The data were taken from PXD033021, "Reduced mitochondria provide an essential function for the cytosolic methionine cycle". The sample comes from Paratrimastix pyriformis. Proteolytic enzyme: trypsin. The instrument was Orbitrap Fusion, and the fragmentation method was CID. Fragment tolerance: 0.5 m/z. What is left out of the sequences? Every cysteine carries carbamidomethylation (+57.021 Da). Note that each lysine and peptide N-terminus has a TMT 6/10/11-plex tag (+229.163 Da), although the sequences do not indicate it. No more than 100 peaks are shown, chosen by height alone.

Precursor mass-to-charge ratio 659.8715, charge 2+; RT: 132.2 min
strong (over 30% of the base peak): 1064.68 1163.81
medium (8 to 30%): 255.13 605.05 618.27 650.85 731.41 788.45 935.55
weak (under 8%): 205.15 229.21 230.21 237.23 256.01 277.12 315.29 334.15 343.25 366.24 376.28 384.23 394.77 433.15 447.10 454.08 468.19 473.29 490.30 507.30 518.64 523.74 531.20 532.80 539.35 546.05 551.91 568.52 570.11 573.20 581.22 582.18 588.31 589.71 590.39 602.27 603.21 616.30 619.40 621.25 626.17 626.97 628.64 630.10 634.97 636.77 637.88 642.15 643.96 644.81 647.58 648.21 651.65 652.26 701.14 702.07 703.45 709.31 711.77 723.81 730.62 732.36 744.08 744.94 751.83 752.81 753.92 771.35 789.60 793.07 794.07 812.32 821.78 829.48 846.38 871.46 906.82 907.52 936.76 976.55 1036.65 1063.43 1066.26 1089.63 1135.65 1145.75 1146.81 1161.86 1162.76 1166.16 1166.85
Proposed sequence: LFQIGFEVH (confidence 99%)
Mods: only the fixed ones; Precursor mass error: +0.0 ppm; Intensity explained: 74%; Backbone bonds with an ion: 8 of 8; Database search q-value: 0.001; Protein: UDP-glucose 6-dehydrogenase (PAPYR_8989, A0ABQ8U9G9); Observed mass: 1317.728 Da; Peptide ends: one end was not made by the enzyme
Peak assignments: 255.13 (y(2)); 384.23 (y(3)); 531.20 (y(4)); 588.31 (y(5)); 976.55 (y(8)); 343.25 (b(1)); 490.30 (b(2)); 618.27 (b(3)); 731.41 (b(4)); 788.45 (b(5)); 935.55 (b(6)); 1064.68 (b(7)); 1163.81 (b(8)); 237.23 (y(2)-H2O); 366.24 (y(3)-H2O); 907.52 (a(6)); 1135.65 (a(8)); 650.85 (p-H2O++); 619.40 (b(3) 13C); 732.36 (b(4) 13C); 789.60 (b(5) 13C)